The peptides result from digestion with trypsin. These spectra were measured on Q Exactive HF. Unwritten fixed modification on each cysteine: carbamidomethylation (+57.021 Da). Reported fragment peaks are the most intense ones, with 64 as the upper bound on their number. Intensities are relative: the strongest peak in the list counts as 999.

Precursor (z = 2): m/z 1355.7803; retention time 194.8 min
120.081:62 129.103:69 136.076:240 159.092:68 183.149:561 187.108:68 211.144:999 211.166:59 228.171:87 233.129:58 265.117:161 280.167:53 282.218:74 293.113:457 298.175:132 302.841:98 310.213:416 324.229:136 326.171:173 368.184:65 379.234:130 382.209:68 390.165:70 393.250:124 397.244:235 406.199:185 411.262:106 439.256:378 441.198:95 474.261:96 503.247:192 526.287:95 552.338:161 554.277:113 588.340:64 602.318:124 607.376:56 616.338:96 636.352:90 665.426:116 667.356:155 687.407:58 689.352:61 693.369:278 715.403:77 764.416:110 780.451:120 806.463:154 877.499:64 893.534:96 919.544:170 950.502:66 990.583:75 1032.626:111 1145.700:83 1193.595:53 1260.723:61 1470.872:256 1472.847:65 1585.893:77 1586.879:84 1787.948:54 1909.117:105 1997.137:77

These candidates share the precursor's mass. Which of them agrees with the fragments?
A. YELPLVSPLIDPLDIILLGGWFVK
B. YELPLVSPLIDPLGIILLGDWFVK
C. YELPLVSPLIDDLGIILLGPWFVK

Answer: A (YELPLVSPLIDPLDIILLGGWFVK). Matched b and y ions stand at 17 for A, 11 for B and 9 for C.

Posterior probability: 99%
Assignments:
393.250 y3
636.352 y5
693.369 y6
806.463 y7
919.544 y8
1032.626 y9
1145.700 y10
1260.723 y11
687.407 y12++
1470.872 y13
1585.893 y14
1909.117 y17
293.113 b2
406.199 b3
503.247 b4
616.338 b5
715.403 b6
129.103 y1-H2O
228.171 y2-H2O
265.117 a2
588.340 a5
280.167 internal SPL-H2O
298.175 internal SPL
310.213 internal PLV
324.229 internal LPL
326.171 internal IDP
397.244 internal PLVS
411.262 internal SPLI
439.256 internal PLID
441.198 internal DPLD
552.338 internal PLDII
665.426 internal PLDIIL
120.081 imm(F)
136.076 imm(Y)
159.092 imm(W)